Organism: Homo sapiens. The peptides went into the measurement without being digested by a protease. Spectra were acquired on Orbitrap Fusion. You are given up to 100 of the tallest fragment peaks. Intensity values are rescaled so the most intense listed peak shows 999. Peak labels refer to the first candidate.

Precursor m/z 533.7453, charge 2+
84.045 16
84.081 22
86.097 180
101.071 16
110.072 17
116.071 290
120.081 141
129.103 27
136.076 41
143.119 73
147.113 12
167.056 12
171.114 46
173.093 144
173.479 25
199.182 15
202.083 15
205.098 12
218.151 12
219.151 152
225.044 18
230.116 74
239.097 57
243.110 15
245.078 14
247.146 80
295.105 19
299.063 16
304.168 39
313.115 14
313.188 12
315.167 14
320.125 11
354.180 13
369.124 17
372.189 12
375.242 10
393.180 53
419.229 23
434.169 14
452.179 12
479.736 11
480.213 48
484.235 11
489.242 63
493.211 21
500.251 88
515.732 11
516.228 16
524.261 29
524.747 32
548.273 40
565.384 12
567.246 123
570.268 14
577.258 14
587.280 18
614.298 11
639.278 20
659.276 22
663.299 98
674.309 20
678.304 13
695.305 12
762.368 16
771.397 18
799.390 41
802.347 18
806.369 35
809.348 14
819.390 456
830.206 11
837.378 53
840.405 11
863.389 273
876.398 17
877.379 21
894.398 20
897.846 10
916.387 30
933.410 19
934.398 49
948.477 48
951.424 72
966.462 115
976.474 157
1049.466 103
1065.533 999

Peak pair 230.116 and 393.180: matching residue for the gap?
Observed 163.064, residue mass 163.063, matched to tyrosine (Y).

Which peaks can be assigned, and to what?
* 116.071 = y1
* 173.093 = y2
* 230.116 = y3
* 393.180 = y4
* 480.213 = y5
* 567.246 = y6
* 695.305 = y7
* 809.348 = y8
* 171.114 = b2
* 372.189 = b4
* 500.251 = b5
* 587.280 = b6
* 674.309 = b7
* 837.378 = b8
* 894.398 = b9
* 951.424 = b10
* 354.180 = b4-H2O
* 876.398 = b9-H2O
* 877.379 = b9-NH3
* 933.410 = b10-H2O
* 934.398 = b10-NH3
* 143.119 = a2
* 524.747 = precursor-H2O++
* 315.167 = internal LSN
* 84.045 = Imm-Q-NH3
* 86.097 = Imm-L/I
* 101.071 = Imm-Q
* 136.076 = Imm-Y

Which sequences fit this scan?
{"GLSNQSSYGGP": "99%"}